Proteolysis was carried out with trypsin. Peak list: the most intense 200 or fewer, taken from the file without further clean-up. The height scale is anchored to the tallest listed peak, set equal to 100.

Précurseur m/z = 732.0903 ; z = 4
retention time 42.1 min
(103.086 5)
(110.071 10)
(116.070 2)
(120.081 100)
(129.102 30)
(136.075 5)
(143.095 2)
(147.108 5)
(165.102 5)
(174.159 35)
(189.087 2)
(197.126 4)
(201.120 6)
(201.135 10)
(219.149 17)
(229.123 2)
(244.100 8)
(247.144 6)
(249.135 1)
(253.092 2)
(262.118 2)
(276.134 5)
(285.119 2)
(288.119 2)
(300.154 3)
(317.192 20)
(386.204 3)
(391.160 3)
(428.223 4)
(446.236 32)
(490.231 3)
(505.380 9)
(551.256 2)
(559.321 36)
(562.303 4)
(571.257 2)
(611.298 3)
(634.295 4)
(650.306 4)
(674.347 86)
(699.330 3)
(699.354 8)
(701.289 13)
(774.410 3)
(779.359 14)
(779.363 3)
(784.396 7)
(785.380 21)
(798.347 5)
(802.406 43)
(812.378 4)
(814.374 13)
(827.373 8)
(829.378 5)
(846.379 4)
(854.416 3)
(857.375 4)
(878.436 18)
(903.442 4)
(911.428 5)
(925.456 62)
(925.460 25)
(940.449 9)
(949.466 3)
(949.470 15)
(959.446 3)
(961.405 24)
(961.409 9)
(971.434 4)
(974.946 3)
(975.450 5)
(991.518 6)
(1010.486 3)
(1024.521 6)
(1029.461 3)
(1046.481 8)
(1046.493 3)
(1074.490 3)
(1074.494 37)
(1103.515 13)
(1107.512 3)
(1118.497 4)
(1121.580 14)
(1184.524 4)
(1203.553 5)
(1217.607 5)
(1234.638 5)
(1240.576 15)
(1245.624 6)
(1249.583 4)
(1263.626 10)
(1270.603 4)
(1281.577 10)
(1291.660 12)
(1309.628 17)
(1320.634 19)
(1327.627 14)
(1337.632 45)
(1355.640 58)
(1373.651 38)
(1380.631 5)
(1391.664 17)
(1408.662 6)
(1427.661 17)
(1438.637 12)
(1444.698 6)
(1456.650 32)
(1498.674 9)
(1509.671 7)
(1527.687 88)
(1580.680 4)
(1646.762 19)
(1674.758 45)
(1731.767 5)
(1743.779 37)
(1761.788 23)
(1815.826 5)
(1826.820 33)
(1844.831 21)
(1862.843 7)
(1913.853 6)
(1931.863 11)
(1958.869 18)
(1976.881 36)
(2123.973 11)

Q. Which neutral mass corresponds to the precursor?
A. A neutral mass of 2924.332 Da follows from (m/z − 1.00728) × 4.

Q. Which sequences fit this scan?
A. FVQDAHELYHSEAFSTNFQDLEAAR
Probability correct: 99%
Other contenders: nothing close

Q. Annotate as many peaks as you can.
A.
120.081 F immonium
1527.687 b13
674.347 y6
1674.758 b14
802.406 y7
1743.779 b15-18
1976.881 b17
559.321 y5
446.236 y4
1456.650 b12
1761.788 b15
785.380 y7-17
1844.831 b16-18
317.192 y3
1646.762 a14
1958.869 b17-18
219.149 a2
1240.576 b10
949.470 y8
1103.515 b9
1438.637 b12-18
110.071 H immonium
940.449 b8
827.373 b7
784.396 y7-18
1862.843 b16
1509.671 b13-18
247.144 b2
136.075 Y immonium
276.134 int. FQ
428.223 y4-18
1046.493 y9-17
391.160 int. FQD
490.231 b4
262.118 int. NF
189.087 int. ST
288.119 int. SEA

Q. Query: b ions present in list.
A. b2, b4, b7, b8, b9, b10, b12, b13, b14, b15, b16 and b17.